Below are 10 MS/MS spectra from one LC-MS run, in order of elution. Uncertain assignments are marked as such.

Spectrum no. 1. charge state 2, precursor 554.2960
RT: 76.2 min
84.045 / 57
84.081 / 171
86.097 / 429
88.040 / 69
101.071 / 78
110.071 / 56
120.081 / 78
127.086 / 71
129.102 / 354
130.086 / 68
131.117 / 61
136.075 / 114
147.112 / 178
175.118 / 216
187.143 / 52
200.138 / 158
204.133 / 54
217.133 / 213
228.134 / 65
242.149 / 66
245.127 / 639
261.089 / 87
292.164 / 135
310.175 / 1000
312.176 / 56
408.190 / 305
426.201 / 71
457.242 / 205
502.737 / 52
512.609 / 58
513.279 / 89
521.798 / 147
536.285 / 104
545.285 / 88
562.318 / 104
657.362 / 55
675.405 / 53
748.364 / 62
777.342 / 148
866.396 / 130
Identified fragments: 175.118 (y1), 312.176 (y2), 562.318 (y4), 675.405 (y5), 521.798 (parent-CH4SO 2+), 86.097 (immonium L/I), 110.071 (immonium H)
Sequence: NGM[+15.9949]LLHIHR picked at isotope +1
How sure: 65%
Also possible: none in contention

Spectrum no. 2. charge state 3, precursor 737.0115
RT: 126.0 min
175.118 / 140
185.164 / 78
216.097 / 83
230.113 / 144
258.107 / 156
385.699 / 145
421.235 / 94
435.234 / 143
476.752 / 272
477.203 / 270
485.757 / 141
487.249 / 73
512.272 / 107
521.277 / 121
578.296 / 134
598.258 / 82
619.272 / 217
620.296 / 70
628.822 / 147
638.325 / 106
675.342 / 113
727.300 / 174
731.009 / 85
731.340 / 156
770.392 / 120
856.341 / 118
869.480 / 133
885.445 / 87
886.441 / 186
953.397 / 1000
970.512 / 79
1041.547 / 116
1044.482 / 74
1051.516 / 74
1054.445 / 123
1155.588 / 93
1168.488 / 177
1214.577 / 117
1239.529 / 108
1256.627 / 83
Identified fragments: 175.118 (y1), 598.258 (y4), 727.300 (y5), 856.341 (y6), 953.397 (y7), 477.203 (y7 2+), 1054.445 (y8), 1168.488 (y9), 1239.529 (y10), 770.392 (b6), 385.699 (b6 2+), 435.234 (b7 2+), 970.512 (b8), 485.757 (b8 2+), 1041.547 (b9), 521.277 (b9 2+), 1155.588 (b10), 578.296 (b10 2+), 1256.627 (b11), 628.822 (b11 2+), 476.752 (b8-H2O 2+), 512.272 (b9-H2O 2+), 731.009 (parent-H2O 3+), 731.340 (parent-NH3 3+), 216.097 (int NT)
Sequence: [+57.0215]-KGHYLNVTANTPEEMYER
How sure: 70%
Also possible: none in contention

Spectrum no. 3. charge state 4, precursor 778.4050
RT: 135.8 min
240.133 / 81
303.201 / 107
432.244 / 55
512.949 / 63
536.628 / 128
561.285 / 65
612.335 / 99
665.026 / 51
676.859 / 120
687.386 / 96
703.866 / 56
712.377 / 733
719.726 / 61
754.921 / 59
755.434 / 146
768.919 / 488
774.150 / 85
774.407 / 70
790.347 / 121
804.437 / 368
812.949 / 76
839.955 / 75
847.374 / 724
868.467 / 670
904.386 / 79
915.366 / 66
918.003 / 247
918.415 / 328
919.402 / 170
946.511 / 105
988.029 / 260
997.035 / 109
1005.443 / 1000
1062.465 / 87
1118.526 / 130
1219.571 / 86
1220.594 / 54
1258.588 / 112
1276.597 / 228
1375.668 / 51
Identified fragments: 303.201 (y3), 432.244 (y4), 561.285 (y5), 790.347 (y7), 847.374 (y8), 918.415 (y9), 1005.443 (y10), 1118.526 (y11), 1219.571 (y12), 1276.597 (y13), 1375.668 (y14), 755.434 (b6), 676.859 (b12 2+), 712.377 (b13 2+), 768.919 (b14 2+), 512.949 (b14 3+), 804.437 (b15 2+), 536.628 (b15 3+), 868.467 (b16 2+), 918.003 (b17 2+), 612.335 (b17 3+), 946.511 (b18 2+), 997.035 (b19 2+), 665.026 (b19 3+), 1258.588 (y13-H2O), 703.866 (b13-NH3 2+), 988.029 (b19-H2O 2+), 774.150 (parent-NH3 4+), 774.407 (parent-NH3 4+ isotope)
Sequence: IK[+57.0215]EQAKPIADSNAIAQVGTISAGNDEEVGK
How sure: 30%
Also possible: IKEQAK[+57.0215]PIADSNAIAQVGTISAGNDEEVGK (30%); [+57.0215]-IKEQAKPIADSNAIAQVGTISAGNDEEVGK (10%); IKE[+57.0215]QAKPIADSNAIAQVGTISAGNDEEVGK (5%)
These differ only in where the modification sits.

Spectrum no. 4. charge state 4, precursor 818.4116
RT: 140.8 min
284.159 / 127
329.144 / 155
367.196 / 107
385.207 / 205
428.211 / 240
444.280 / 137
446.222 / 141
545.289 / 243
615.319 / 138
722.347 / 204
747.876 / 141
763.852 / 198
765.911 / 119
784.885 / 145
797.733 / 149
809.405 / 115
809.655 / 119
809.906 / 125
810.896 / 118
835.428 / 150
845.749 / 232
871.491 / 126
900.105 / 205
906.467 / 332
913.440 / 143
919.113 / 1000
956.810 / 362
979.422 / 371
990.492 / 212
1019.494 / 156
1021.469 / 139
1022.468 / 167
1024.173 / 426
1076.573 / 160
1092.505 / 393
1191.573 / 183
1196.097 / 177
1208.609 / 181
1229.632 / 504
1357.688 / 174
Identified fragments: 1019.494 (y9), 1229.632 (y11), 615.319 (y11 2+), 1357.688 (y13), 747.876 (y14 2+), 1196.097 (y23 2+), 797.733 (y23 3+), 845.749 (y25 3+), 900.105 (y26 3+), 919.113 (y27 3+), 956.810 (y28 3+), 990.492 (y29 3+), 1024.173 (y30 3+), 810.896 (b16 2+), 284.159 (b3-H2O), 385.207 (b4-H2O)
Sequence: VTTTIGYGSPNK[+57.0215]GDTAGVHGAPLGEDETVLTR
How sure: 30%
Also possible: VTTTIGYGSPNKGD[+57.0215]TAGVHGAPLGEDETVLTR (5%)
These differ only in where the modification sits.

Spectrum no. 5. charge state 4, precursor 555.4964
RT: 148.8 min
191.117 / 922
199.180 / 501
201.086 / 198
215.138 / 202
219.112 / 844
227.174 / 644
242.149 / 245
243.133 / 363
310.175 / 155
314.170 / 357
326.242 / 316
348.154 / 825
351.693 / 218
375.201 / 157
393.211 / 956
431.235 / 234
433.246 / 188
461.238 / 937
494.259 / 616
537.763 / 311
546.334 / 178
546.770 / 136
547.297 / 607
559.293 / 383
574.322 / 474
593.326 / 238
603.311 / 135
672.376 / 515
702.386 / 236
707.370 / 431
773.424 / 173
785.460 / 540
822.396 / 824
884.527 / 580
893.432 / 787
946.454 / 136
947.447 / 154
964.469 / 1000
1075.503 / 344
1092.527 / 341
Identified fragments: 547.297 (y4)
Sequence: GGLDFTKDDENINSQPFQR, carrying a calcium ion in place of two protons (+37.947 Da) at an undetermined site
How sure: 40%
Also possible: none in contention

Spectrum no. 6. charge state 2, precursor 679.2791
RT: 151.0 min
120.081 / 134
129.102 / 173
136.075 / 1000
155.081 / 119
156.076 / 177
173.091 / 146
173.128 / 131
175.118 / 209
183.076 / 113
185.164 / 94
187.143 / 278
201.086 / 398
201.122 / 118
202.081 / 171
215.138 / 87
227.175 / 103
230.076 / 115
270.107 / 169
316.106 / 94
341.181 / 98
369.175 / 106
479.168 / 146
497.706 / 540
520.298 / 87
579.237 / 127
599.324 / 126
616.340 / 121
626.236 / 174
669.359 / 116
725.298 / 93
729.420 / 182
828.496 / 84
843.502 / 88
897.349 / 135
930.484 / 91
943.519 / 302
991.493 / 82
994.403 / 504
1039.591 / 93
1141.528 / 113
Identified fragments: 156.076 (y1), 316.106 (y2), 479.168 (y3), 626.236 (y4), 725.298 (y5), 897.349 (y7), 994.403 (y8), 497.706 (y8 2+), 579.237 (y9 2+), 201.086 (b2), 183.076 (b2-H2O), 173.091 (a2), 155.081 (int PG), 270.107 (int PGD), 369.175 (int PGDV), 120.081 (immonium F), 136.075 (immonium Y)
Sequence: EAYPGDVFYC[+57.0215]H
How sure: 99%
Also possible: none in contention
Calculated mass: 1356.5445 Da | Matched intensity: 58% | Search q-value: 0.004

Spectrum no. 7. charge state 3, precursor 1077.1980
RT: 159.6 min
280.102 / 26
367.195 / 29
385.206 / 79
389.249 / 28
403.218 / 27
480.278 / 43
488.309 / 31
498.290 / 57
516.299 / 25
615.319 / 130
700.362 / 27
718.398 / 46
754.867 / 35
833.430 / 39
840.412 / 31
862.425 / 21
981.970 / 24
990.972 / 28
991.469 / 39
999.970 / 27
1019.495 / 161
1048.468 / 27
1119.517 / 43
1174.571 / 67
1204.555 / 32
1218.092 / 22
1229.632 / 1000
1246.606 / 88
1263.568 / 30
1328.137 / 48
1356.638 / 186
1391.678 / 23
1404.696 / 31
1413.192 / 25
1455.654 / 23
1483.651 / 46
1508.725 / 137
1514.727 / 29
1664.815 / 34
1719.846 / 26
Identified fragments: 389.249 (y3), 833.430 (y7), 1019.495 (y9), 1229.632 (y11), 615.319 (y11 2+), 403.218 (b4), 516.299 (b5), 1391.678 (b14), 385.206 (b4-H2O), 498.290 (b5-H2O), 862.425 (b9-H2O), 488.309 (a5)
Sequence: VTTTIGYGSPNKGDTAGDHGAPLGEDETVLTR
How sure: 40%
Also possible: none in contention

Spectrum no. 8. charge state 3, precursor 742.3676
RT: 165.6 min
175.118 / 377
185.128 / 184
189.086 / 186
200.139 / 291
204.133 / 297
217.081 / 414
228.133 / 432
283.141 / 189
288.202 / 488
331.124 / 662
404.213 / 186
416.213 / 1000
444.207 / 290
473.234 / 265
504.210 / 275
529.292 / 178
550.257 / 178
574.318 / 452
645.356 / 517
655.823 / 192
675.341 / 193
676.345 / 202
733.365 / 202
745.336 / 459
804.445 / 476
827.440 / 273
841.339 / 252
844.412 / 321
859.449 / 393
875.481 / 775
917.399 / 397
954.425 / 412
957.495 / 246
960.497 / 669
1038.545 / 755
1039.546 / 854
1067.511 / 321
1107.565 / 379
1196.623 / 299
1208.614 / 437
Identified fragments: 404.213 (y4), 574.318 (y6), 645.356 (y7), 859.449 (y9), 960.497 (y10), 1107.565 (y11), 1208.614 (y12), 228.133 (b2), 504.210 (b4), 917.399 (b8), 200.139 (a2), 416.213 (int STQV)
Sequence: VQM[+15.9949]EPSTQVTFTDVAGIEGAK picked at isotope +1
How sure: 99%
Also possible: none in contention
Calculated mass: 2223.0729 Da | Matched intensity: 35% | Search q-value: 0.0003

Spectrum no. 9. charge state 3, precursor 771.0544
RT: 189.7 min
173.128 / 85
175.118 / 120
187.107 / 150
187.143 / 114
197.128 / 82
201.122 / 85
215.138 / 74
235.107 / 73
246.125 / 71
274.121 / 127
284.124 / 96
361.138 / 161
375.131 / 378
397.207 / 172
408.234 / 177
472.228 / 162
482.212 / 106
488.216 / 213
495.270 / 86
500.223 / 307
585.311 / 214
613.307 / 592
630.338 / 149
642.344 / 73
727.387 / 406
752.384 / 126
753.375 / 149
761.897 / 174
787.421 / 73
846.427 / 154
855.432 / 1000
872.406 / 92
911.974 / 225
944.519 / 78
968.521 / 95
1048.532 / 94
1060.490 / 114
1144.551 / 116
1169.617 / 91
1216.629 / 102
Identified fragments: 944.519 (y10), 1216.629 (y13), 855.432 (y18 2+), 911.974 (y19 2+), 968.521 (y20 2+), 1048.532 (y21 2+), 375.131 (b3), 488.216 (b4), 846.427 (y18-H2O 2+), 187.107 (a2)
Sequence: DVC[+57.0215]LIPTSAHGTNPASAVMAGLK picked at isotope +1
How sure: 90%
Also possible: none in contention
Calculated mass: 2309.1508 Da | Matched intensity: 36% | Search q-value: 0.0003

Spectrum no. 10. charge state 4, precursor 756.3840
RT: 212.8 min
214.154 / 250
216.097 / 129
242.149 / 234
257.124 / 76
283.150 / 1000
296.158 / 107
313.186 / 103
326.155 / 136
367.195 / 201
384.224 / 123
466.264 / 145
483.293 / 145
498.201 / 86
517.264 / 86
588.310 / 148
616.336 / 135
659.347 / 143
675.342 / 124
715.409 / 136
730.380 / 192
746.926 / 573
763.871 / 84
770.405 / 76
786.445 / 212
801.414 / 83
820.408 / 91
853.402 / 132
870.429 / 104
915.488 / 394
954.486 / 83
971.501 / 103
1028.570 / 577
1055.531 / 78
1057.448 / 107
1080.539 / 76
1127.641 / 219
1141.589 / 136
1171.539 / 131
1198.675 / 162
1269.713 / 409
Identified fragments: 517.264 (y5), 588.310 (y6), 659.347 (y7), 730.380 (y8), 801.414 (y9), 1141.589 (y13), 971.501 (y20 2+), 1080.539 (b12)
Sequence: AASGHTGSLGLQLSWDGLEPTAAAAAAAEAAR picked at isotope +1
How sure: 60%
Also possible: none in contention

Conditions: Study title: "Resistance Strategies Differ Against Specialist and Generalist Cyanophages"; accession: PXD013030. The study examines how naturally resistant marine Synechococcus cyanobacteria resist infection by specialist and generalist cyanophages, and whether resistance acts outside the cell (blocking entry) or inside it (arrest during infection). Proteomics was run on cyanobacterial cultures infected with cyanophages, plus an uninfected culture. Sample details: organism: Synechococcus; treatment: cyanophage infection. Digest: trypsin. Precursors were fragmented using HCD; instrument: Q Exactive.